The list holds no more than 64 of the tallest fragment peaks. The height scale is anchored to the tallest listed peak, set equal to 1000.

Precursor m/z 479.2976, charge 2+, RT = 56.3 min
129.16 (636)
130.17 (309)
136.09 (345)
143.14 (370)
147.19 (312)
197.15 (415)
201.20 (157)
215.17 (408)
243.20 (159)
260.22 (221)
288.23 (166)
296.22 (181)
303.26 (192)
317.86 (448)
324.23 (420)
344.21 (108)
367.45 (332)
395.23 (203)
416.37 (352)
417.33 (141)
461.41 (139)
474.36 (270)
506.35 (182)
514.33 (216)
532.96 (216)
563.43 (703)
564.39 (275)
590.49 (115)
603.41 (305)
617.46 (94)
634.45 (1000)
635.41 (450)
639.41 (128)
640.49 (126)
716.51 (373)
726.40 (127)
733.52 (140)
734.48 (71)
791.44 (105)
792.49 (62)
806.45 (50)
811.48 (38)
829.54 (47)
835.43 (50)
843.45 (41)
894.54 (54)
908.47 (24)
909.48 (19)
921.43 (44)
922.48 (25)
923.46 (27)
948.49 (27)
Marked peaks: y1 (147.19), y2 (303.26), y3 (416.37), y4 (563.43), y5 (634.45), y5^2 (317.86), y6 (733.52), y6^2 (367.45), b3 (324.23), b4 (395.23), b7 (811.48), y1-H2O (129.16), y5-NH3 (617.46), y7-NH3 (829.54), a2 (197.15), a3 (296.22), a5 (514.33), y4 iso1 (564.39), y5 iso1 (635.41), y6 iso1 (734.48)
Suggested sequence: (-17.03)-QLVAFIRK [very strong, 99%]
Precursor error: -0.1 ppm; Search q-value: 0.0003; Source protein: DnaJ homolog subfamily C member 21 (Dnajc21, E9Q8D0); Location: 205-212; Species: Mus musculus

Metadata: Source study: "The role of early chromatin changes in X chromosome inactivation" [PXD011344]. Sample: Mus musculus. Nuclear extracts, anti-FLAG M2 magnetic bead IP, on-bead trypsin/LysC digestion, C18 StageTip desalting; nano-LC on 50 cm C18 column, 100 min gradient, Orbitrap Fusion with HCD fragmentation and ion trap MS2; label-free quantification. Experimental condition: strain: TX1072 female embryonic stem cell line or derived clone; material: embryonic stem cell nuclear extract; extract: anti-FLAG immunoprecipitation, on-bead digest. Proteins were proteolysed with trypsin. Measured on Orbitrap Fusion (HCD). Expect fragment mass errors of up to 0.5 m/z.